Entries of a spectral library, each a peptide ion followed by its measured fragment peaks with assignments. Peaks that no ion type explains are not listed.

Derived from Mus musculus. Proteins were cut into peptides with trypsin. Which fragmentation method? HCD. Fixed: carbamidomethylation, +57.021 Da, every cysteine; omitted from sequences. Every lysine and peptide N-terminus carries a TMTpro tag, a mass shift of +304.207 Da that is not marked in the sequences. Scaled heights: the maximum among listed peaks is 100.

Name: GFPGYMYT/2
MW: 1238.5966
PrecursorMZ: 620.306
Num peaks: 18
120.07 1 y(1)
120.08 1 F immonium
136.08 100 Y immonium
155.08 1 internal PG
265.12 10 y(2)-18
267.12 7 internal YM-28
283.13 11 y(2)
295.11 2 internal YM
318.15 2 internal PGY
362.24 5 b(1)
396.16 3 y(3)-18
481.31 5 a(2)
509.31 24 b(2)
663.38 43 b(4)
798.45 20 a(5)
826.44 62 b(5)
929.49 7 a(6)
957.48 31 b(6)
Reliability: 0.99

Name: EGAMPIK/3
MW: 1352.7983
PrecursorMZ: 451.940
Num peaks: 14
183.15 28 internal PI-28
211.14 5 internal PI
260.11 3 internal GAM
282.71 2 y(2)(2+)
305.21 12 intact tag
331.23 21 y(3)(2+)
406.26 7 a(1)
434.26 100 b(1)
491.28 10 b(2)
562.32 10 b(3)
564.40 42 y(2)
661.46 70 y(3)
665.36 12 a(4)
693.36 65 b(4)
Reliability: 0.90

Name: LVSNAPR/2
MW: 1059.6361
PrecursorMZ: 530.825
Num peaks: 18
158.09 32 y(1)-17
175.12 75 y(1)
255.15 100 y(2)-17
272.17 53 y(2)
305.21 36 intact tag
326.18 15 y(3)-17
390.30 12 a(1)
418.30 53 b(1)
457.25 13 y(4)
517.37 27 b(2)
521.82 38 p-18(2+)
544.28 16 y(5)
604.40 19 b(3)
643.35 43 y(6)
718.44 65 b(4)
761.48 17 a(5)
789.48 91 b(5)
886.53 12 b(6)
Reliability: 0.99

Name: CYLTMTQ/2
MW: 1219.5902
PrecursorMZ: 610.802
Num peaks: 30
136.08 25 Y immonium
147.08 74 y(1)
205.10 7 internal TM-28
215.08 3 internal TM-18
230.11 13 y(2)-18
231.10 13 y(2)-17
233.10 9 internal TM
248.12 72 y(2)
305.21 4 intact tag
316.13 4 internal TMT-18
334.14 4 internal TMT
361.15 13 y(3)-18
379.16 4 y(3)
437.25 4 a(1)
462.20 5 y(4)-18
465.25 37 b(1)
600.31 11 a(2)
601.80 6 p-18(2+)
628.31 63 b(2)
713.40 14 a(3)
741.39 75 b(3)
814.45 9 a(4)
824.43 63 b(4)-18
842.44 100 b(4)
945.49 8 a(5)
955.47 19 b(5)-18
973.48 31 b(5)
1046.53 4 a(6)
1056.52 6 b(6)-18
1074.53 14 b(6)
Reliability: 0.99

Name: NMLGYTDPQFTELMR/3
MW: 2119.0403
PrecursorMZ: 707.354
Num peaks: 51
120.08 3 F immonium
136.08 65 Y immonium
158.09 2 y(1)-17
175.12 10 y(1)
193.10 12 internal GY-28
198.12 4 internal PQ-28
213.09 2 internal DP
217.08 2 internal TD
221.09 3 internal GY
226.12 17 internal PQ
247.11 2 internal YT-18
265.12 2 internal YT
289.13 1 y(2)-17
304.13 4 internal GYT-18
305.21 1 intact tag
306.16 4 y(2)
322.14 2 internal GYT
373.19 3 internal PQF
391.26 2 a(1)
402.22 1 y(3)-17
419.26 19 b(1)
453.73 2 y(7)-18(2+)
502.26 2 y(8)-18(2+)
502.75 5 y(8)-17(2+)
511.26 16 y(8)(2+)
522.30 7 a(2)
548.29 6 y(4)
550.30 41 b(2)
635.39 5 a(3)
649.33 19 y(5)
663.38 31 b(3)
703.38 1 b(4)-17
716.36 1 internal PQFTEL
720.40 74 b(4)
796.40 42 y(6)
855.47 6 a(5)
883.47 13 b(5)
906.45 1 y(7)-18
907.43 10 y(7)-17
924.46 17 y(7)
956.52 1 a(6)
984.51 5 b(6)
1003.50 2 y(8)-18
1004.48 3 y(8)-17
1021.51 100 y(8)
1081.53 5 b(7)-18
1099.54 26 b(7)
1136.54 13 y(9)
1237.59 9 y(10)
1324.65 1 b(9)
1457.68 6 y(12)
Reliability: 0.99

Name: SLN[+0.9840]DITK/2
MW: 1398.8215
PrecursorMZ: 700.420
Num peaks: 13
305.21 49 intact tag
392.25 49 b(1)
451.32 85 y(1)
505.33 64 b(2)
552.37 28 y(2)
620.36 88 b(3)
665.45 55 y(3)
691.42 50 p-18(2+)
735.39 62 b(4)
780.48 100 y(4)
895.51 59 y(5)
949.52 26 b(6)
1008.58 27 y(6)
Reliability: 0.99